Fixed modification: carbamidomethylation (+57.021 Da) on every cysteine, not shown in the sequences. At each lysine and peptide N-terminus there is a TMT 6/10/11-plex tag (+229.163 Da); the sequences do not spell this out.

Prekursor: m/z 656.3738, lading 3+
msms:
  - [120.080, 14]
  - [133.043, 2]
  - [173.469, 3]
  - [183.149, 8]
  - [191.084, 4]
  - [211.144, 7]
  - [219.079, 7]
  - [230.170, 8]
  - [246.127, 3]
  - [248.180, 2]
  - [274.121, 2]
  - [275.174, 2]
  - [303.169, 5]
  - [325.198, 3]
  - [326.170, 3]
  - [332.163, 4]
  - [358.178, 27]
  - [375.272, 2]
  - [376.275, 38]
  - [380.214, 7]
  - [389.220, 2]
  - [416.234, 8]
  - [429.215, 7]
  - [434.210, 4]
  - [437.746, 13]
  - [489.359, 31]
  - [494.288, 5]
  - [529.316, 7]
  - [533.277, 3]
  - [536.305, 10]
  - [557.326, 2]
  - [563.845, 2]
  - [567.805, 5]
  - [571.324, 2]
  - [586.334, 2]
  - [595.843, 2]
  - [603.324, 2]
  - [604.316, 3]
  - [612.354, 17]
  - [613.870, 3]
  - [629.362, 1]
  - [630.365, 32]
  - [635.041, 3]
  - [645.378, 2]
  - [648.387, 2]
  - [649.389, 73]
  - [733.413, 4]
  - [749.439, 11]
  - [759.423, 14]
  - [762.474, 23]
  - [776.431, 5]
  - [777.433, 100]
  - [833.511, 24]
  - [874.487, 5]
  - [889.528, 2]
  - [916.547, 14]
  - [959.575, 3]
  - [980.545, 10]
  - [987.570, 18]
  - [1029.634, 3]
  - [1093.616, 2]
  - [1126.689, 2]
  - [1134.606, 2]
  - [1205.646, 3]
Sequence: ADITFPIM[+15.9949]ALCLK
P(correct): 0.99
Elemental formula: C84[13C]8H153N17[15N]2O23S2 | Monoisotopic mass: 1966.1037 Da | Matched intensity: 84% | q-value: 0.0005 | Source protein: L-arabinitol 4-dehydrogenase (CTHT_0073860, G0SHY8) | Location: 279-291 | Species: Chaetomium thermophilum | Measured neutral mass: 1966.100 Da
Marked peaks:
777.43	b5+
649.39	y3+
376.28	y1+
630.37	b4+
489.36	y2+
358.18	PIM[+15.9949] internal
833.51	y5+
762.47	y4+
987.57	b7+
612.35	b4-H2O+
120.08	F immonium
916.55	y6-CH4SO+
759.42	b5-H2O+
749.44	a5+
980.55	y6+
183.15	PI-CO internal
230.17	tag ion
416.23	b2+
211.14	PI internal
429.22	PIM[+15.9949]A internal
529.32	b3+
219.08	M[+15.9949]A internal
874.49	b6+
191.08	M[+15.9949]A-CO internal
332.16	IM[+15.9949]A internal
325.20	y3++
959.58	a7+
635.04	prec-CH4SO+++
1205.65	b9+
246.13	LC-CO internal
1029.63	y7-CH4SO+
133.04	C(cam) immonium
1134.61	b8+
595.84	y8++
563.85	y8-CH4SO++
274.12	LC internal
1126.69	y8-CH4SO+

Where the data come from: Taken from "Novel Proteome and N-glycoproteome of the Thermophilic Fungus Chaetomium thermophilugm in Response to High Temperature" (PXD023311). Sample species: Thermochaetoides thermophila. Recorded for this sample: strain: CGMCC 3.17990; material: mycelium; medium: CCM medium; time: 3 days growth; temperature: 30, 50 and 55 °C mixed in one TMT set; fraction: 5. The proteins had been digested by trypsin. Acquisition: HCD on Q Exactive Plus.